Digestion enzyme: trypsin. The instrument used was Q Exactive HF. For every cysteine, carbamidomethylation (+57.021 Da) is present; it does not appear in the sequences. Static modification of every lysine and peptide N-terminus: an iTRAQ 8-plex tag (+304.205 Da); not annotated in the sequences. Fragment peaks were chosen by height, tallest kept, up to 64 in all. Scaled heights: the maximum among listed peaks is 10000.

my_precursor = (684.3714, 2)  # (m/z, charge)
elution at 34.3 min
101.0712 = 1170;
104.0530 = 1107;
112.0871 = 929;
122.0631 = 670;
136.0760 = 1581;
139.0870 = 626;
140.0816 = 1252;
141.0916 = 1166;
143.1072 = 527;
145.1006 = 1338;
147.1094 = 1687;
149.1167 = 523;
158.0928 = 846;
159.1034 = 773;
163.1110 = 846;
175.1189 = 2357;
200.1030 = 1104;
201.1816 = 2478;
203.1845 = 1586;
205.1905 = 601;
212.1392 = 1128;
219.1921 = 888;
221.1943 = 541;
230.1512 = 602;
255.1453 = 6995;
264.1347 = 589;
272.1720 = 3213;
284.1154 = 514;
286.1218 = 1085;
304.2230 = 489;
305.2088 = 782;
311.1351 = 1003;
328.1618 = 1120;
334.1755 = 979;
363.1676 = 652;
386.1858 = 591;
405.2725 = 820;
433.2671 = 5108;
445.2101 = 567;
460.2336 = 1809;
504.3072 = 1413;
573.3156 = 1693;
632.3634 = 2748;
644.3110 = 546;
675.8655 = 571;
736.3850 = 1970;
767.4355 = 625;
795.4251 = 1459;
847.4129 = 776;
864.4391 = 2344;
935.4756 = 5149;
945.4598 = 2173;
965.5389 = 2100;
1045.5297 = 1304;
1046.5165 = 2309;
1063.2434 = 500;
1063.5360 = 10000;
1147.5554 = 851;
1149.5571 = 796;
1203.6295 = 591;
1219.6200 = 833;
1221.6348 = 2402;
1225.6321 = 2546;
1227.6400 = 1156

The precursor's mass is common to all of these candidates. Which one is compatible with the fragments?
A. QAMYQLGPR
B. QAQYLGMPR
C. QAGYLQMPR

B
The matched b and y ions number 6 for A, 12 for B and 7 for C.

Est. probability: 0.99
Ion assignments:
  175.12 y1
  272.17 y2
  460.23 y4
  573.32 y5
  736.39 y6
  864.44 y7
  935.48 y8
  433.27 b1
  504.31 b2
  632.36 b3
  795.43 b4
  965.54 b6
  158.09 y1-NH3
  255.15 y2-NH3
  386.19 y3-NH3
  847.41 y7-NH3
  405.27 a1
  767.44 a4
  675.87 precursor-NH3++
  200.10 AQ internal
  286.12 GMP internal
  334.18 YLG internal
  363.17 AQY internal
  101.07 imm(Q)
  104.05 imm(M)
  112.09 imm(R-NH3)
  136.08 imm(Y)